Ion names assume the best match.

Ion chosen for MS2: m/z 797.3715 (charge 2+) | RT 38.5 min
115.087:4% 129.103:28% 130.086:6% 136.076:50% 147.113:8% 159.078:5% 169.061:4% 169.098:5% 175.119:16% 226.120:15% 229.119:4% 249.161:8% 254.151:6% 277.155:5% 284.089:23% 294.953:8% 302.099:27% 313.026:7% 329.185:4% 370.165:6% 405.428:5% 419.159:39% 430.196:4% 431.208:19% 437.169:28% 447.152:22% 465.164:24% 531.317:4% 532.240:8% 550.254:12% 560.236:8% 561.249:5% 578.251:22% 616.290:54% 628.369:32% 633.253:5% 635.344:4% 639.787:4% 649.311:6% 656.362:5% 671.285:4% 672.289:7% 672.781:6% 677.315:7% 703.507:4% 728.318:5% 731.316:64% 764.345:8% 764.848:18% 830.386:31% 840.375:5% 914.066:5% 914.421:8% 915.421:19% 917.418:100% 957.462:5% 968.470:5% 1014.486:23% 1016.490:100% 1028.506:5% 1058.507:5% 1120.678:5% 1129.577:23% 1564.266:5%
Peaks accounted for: y1 +R = 175.119, y6 = 731.316, y7 +V = 830.386, y8 +S = 917.418, y9 +V = 1016.490, y10 +I = 1129.577, b3 +EGD = 302.099, b4 +Y = 465.164, b5 +I = 578.251, b6 +V = 677.315, b7 +S = 764.345, b2-H2O = 169.061, b3-H2O = 284.089, b4-H2O = 447.152, b5-H2O = 560.236, a2 = 159.078, a4 = 437.169, a5 = 550.254, internal QP = 226.120, internal YI-CO = 249.161, internal YI = 277.155, imm Y = 136.076
Top candidate: EGDYIVSVNGQPC[Carbamidomethyl]R (prob. 99%)
Formula: C66H104N20O24S | Error: +2.0 ppm | Explained intensity: 59% | Cleavages seen: 7 of 13 | Protein: Rhophilin-1 (RHPN1, Q8TCX5) | Residues: 551-564 | Species: Homo sapiens | Precursor neutral mass: 1592.728 Da | Residues whose order the peaks leave open: E1-D3, N9-C13

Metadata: The sample was prepared from Homo sapiens. Proteolysis: trypsin. The peptide ions were fragmented by HCD.